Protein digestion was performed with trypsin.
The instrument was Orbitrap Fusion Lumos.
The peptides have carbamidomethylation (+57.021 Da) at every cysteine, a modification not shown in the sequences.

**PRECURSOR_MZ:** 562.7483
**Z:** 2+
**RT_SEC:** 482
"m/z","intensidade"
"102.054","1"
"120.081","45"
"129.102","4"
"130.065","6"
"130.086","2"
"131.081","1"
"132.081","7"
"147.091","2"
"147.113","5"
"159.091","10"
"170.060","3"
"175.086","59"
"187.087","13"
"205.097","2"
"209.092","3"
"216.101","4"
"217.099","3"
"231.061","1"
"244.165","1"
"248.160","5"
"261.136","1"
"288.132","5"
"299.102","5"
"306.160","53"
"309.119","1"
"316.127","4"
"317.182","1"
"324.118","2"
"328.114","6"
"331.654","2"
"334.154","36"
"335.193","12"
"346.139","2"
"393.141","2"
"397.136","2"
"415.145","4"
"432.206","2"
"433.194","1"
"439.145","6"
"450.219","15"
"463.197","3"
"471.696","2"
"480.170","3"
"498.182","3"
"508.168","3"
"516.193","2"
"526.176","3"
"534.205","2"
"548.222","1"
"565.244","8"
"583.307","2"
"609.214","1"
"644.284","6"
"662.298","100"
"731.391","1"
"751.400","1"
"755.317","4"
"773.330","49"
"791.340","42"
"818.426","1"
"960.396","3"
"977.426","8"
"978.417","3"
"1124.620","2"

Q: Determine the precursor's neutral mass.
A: 1123.482 Da, the result of (m/z minus 1.00728) times 2.

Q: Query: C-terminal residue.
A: Lysine, symbol K.

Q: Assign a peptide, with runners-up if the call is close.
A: FWEPDDSTK, confident

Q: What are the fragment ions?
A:
102.05: immonium E
120.08: immonium F
129.10: y(1)-H2O
130.09: y(1)-NH3
147.11: y(1)
159.09: immonium W
217.10: y(4)-NH3++
231.06: internal-DD
248.16: y(2)
288.13: internal-WE-CO
306.16: a(2)
316.13: internal-WE
317.18: y(3)-H2O
328.11: internal-PDD
331.65: y(6)++
334.15: b(2)
335.19: y(3)
415.15: internal-PDDS
432.21: y(4)-H2O
433.19: y(4)-NH3
450.22: y(4)
463.20: b(3)
516.19: internal-PDDST
548.22: y(5)-NH3
565.24: y(5)
644.28: y(6)-H2O
662.30: y(6)
773.33: y(7)-H2O
791.34: y(7)
960.40: y(8)-NH3
977.43: y(8)

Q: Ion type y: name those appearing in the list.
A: y1, y2, y3, y4, y5, y6, y7 and y8.